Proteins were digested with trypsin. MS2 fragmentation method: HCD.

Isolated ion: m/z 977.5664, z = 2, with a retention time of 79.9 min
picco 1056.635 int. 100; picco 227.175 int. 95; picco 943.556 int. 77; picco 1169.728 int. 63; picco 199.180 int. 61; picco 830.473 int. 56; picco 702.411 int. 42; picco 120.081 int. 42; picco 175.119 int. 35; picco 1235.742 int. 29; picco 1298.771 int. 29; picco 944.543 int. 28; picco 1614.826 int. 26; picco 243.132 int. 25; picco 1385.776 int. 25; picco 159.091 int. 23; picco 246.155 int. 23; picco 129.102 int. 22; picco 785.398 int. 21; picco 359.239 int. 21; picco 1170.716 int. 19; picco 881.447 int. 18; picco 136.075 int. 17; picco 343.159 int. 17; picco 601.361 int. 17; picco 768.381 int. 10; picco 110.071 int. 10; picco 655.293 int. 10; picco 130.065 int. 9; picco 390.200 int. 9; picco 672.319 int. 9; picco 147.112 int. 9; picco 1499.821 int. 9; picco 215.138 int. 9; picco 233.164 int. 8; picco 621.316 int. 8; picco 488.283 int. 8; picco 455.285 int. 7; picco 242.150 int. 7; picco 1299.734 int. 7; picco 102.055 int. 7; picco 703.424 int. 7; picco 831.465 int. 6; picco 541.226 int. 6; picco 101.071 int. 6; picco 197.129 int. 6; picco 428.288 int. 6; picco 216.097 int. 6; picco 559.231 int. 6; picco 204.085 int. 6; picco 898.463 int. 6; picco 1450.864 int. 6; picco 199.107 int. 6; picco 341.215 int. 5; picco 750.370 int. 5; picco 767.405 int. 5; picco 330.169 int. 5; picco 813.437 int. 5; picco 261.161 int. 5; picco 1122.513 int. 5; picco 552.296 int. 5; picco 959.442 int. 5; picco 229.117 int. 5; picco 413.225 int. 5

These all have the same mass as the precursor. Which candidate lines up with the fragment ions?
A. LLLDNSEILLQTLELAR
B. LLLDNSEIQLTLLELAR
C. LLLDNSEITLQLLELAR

Final answer: A, LLLDNSEILLQTLELAR. Series b and y, matched ions: 16 for A, 13 for B and 13 for C.

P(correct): 99%
Fragment ions:
101.071 → immonium Q
102.055 → immonium E
175.119 → y1
197.129 → int(TL-H2O)
199.180 → a2
215.138 → int(TL)
227.175 → b2
229.117 → int(LD)
242.150 → int(LQ)
243.132 → int(EI)
246.155 → y2
343.159 → int(LDN)
359.239 → y3
455.285 → b4
488.283 → y4
552.296 → b5-NH3
601.361 → y5
702.411 → y6
767.405 → b7-H2O
768.381 → b7-NH3
785.398 → b7
813.437 → y7-NH3
830.473 → y7
881.447 → b8-NH3
943.556 → y8
1056.635 → y9
1169.728 → y10
1298.771 → y11
1385.776 → y12
1499.821 → y13